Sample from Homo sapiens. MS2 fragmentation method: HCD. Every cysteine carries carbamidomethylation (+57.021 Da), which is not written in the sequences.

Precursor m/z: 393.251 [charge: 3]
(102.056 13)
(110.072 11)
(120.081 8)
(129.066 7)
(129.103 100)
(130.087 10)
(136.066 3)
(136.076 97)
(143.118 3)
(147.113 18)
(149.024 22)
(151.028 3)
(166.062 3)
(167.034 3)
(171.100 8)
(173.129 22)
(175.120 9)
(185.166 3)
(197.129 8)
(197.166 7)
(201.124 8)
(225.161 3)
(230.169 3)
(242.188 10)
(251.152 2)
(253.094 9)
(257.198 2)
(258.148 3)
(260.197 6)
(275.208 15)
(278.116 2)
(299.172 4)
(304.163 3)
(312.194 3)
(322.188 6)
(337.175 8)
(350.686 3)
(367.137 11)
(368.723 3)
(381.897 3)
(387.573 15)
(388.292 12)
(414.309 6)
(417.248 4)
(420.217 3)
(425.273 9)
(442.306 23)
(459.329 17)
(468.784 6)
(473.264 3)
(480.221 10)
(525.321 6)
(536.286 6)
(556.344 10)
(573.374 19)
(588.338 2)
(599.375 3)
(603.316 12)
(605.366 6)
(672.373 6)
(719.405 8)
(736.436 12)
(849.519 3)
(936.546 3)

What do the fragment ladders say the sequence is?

The precursor at m/z 393.251, charge 3+, has a neutral mass of 1176.731 Da.

Starting from water plus a proton (19.018), the y series reads from the C-terminus:
y1 147.113: +128.095 = K
y2 275.208: +128.095 = K
y3 388.292: +113.084 = L/I
y4 459.329: +71.037 = A
y5 573.374: +114.045 = N
y6 736.436: +163.062 = Y
y7 849.519: +113.083 = L/I
y8 936.546: +87.027 = S
Difference between MH+ and the last y ion: 241.19 = perhaps K + L/I (order unknown)

b-ion series, N-terminus onward, starting at 1.007 (a proton):
b2 242.188: +241.181 = perhaps K + L/I (order unknown)
b4 442.306: +200.118 = perhaps L/I + S, or T + V (order unknown)
b5 605.366: +163.060 = Y
b6 719.405: +114.039 = N

From these steps alone: <241.181>SLYNALKK. Leu and Ile weigh the same, so both are written L.

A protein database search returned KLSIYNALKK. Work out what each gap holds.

241.181: KL, 241.179 by calculation
The whole peptide comes to 1176.723 Da, against 1176.731 measured.

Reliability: 99%
Peak labels:
y1+ 147.113
y2+ 275.208
y3+ 388.292
y4+ 459.329
y4++ 230.169
y5+ 573.374
y6+ 736.436
y6++ 368.723
y7+ 849.519
y8+ 936.546
y8++ 468.784
y9++ 525.321
b2+ 242.188
b4+ 442.306
b5+ 605.366
b6+ 719.405
y1-H2O+ 129.103
y1-NH3+ 130.087
y2-H2O+ 257.198
y5-NH3+ 556.344
b2-NH3+ 225.161
b3-NH3+ 312.194
b4-NH3+ 425.273
b5-NH3+ 588.338
a4+ 414.309
parent-NH3+++ 387.573
int. LS-CO 173.129
int. LS 201.124
int. YN 278.116
int. NAL 299.172
imm. Y 136.076